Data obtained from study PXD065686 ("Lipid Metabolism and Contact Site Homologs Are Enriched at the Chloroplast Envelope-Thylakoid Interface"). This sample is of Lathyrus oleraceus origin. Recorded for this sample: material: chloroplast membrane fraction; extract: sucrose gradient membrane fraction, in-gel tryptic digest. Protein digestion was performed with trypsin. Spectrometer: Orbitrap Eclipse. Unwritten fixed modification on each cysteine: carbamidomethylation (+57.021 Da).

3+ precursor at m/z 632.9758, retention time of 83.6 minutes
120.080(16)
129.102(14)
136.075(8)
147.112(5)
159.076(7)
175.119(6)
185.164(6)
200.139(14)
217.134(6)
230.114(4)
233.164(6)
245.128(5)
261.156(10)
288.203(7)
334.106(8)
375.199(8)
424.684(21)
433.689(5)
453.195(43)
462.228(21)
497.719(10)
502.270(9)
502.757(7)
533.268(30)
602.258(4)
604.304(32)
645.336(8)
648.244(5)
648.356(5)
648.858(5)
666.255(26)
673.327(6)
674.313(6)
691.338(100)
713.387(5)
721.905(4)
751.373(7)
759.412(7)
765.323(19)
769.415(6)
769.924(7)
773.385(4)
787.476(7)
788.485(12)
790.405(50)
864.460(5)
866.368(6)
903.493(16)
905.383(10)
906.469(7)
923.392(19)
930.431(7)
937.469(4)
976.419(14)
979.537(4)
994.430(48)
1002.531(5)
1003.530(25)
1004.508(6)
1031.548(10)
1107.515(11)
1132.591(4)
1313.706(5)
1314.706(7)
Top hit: N(+0.98)AM(+15.99)FGGAVTGALVSAASNNK
Confidence in the match: 0.99
Modified residues: deamidation on N1 and oxidation on M3; Chemical formula: C79H129N23O29S; Calculated monoisotopic mass: 1895.9047 Da; Precursor mass error: +0.4 ppm; Bond coverage: 14 of 19; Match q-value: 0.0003; Precursor neutral mass: 1895.906 Da; Order not shown by the fragments: N1-M3, F4-A7
Matched peaks: imm. F = 120.080 | y1-H2O = 129.102 | y1 = 147.112 | a2 = 159.076 | TGA internal = 230.114 | y2 = 261.156 | b3 = 334.106 | y3 = 375.199 | y4 = 462.228 | y5 = 533.268 | b7-CH4SO = 602.258 | y6 = 604.304 | b7-H2O = 648.244 | b7 = 666.255 | y7-H2O = 673.327 | y7-NH3 = 674.313 | y7 = 691.338 | b8 = 765.323 | y8-NH3 = 773.385 | y8 = 790.405 | b9 = 866.368 | y9 = 903.493 | b10-H2O = 905.383 | b10 = 923.392 | b11-CH4SO = 930.431 | b11-H2O = 976.419 | b11 = 994.430 | y11 = 1031.548 | b12 = 1107.515 | y12 = 1132.591